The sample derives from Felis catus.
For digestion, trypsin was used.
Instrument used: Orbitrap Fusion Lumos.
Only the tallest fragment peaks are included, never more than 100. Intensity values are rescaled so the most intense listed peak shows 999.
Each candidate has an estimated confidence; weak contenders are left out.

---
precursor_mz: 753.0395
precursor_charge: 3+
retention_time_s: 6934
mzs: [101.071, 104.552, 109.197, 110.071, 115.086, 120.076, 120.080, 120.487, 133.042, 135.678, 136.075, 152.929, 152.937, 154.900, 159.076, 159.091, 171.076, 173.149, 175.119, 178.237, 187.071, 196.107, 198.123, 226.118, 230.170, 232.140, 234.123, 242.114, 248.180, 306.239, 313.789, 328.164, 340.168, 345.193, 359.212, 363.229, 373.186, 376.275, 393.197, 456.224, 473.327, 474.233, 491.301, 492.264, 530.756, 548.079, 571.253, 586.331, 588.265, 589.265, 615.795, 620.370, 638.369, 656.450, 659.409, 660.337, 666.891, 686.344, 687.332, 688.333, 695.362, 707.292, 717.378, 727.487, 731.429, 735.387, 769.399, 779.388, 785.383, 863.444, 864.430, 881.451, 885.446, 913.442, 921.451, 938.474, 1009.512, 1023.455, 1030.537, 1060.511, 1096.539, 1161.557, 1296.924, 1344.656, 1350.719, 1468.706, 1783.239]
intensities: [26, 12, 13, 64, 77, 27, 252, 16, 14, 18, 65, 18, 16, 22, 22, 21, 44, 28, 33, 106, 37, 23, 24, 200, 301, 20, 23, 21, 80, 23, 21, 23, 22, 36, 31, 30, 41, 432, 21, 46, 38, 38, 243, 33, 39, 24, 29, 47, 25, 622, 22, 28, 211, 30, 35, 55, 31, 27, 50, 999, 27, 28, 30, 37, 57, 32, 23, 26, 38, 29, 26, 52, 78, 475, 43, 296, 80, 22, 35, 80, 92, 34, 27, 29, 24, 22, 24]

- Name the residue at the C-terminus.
  The residue is lysine (K).

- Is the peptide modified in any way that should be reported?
  Yes, it has a TMT 6/10/11-plex tag on the N-terminus and a TMT 6/10/11-plex tag on K16.

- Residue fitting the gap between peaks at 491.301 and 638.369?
  The residue mass of phenylalanine (F) is 147.068, which matches the gap of 147.068.

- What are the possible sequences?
  [TMT6plex]-EDDVPQFTSAGENFDK[TMT6plex]
P(correct): 99%
Not ruled out: nothing close

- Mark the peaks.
  376.275 -> y1, 491.301 -> y2, 638.369 -> y3, 881.451 -> y5, 938.474 -> y6, 1009.512 -> y7, 1096.539 -> y8, 1344.656 -> y10, 359.212 -> b1, 474.233 -> b2, 589.265 -> b3, 688.333 -> b4, 785.383 -> b5, 913.442 -> b6, 1060.511 -> b7, 1161.557 -> b8, 735.387 -> y4-NH3, 863.444 -> y5-H2O, 864.430 -> y5-NH3, 921.451 -> y6-NH3, 456.224 -> b2-H2O, 571.253 -> b3-H2O, 660.337 -> a4, 885.446 -> a6, 159.076 -> int(SA), 187.071 -> int(GE), 198.123 -> int(PQ-CO), 226.118 -> int(PQ), 373.186 -> int(PQF), 101.071 -> imm. Q, 120.080 -> imm. F, 230.170 -> whole tag

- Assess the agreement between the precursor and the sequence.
  A theoretical m/z of 753.0390 puts the error at +0.7 ppm.

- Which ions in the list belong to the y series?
  y1, y2, y3, y5, y6, y7, y8 and y10.

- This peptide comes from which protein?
  Cytosol aminopeptidase (LAP3, A0ABI7ZES9), residues 46 to 61.